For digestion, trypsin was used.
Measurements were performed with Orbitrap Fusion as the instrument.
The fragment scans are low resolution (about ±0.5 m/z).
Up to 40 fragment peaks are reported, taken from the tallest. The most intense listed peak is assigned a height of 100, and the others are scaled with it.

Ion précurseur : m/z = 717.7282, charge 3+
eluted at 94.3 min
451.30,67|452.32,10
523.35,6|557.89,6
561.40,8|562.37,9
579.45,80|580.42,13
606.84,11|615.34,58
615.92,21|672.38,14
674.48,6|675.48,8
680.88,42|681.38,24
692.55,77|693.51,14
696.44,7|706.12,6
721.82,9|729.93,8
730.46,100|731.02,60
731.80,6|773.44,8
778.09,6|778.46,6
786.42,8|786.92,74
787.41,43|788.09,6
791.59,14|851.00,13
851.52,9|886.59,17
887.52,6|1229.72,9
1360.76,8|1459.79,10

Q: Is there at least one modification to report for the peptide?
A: Yep: a TMTpro tag on the N-terminus and a TMTpro tag on K13.

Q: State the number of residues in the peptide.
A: Residues: 13.

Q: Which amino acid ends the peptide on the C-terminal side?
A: Lysine, i.e. K.

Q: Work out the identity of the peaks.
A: 451.30 y1 +K(+304.21); 579.45 y2 +Q; 692.55 y3 +L; 791.59 y4 +V; 523.35 b2 +(+304.21)-FA; 773.44 b4 +SY; 886.59 b5 +I; 557.89 b7 2+ +NN; 1229.72 b8 +D; 615.34 b8 2+; 1360.76 b9 +M; 680.88 b9 2+; 1459.79 b10 +V; 730.46 b10 2+; 786.92 b11 2+ +L; 561.40 y2-H2O; 562.37 y2-NH3; 674.48 y3-H2O; 675.48 y3-NH3; 778.09 b11-H2O 2+; 580.42 y2 isotope; 693.51 y3 isotope; 887.52 b5 isotope

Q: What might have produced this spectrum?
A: {"(+304.21)-FASYINNDMVLQK(+304.21)": "99%"}

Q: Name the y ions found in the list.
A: y1, y2, y3 and y4.

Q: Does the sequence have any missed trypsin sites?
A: None present.

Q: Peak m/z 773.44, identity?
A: The identity of the m/z 773.44 peak is b4: the first 4 residues (FASY), charge 1+.

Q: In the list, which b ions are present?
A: b2, b4, b5, b7, b8, b9, b10 and b11.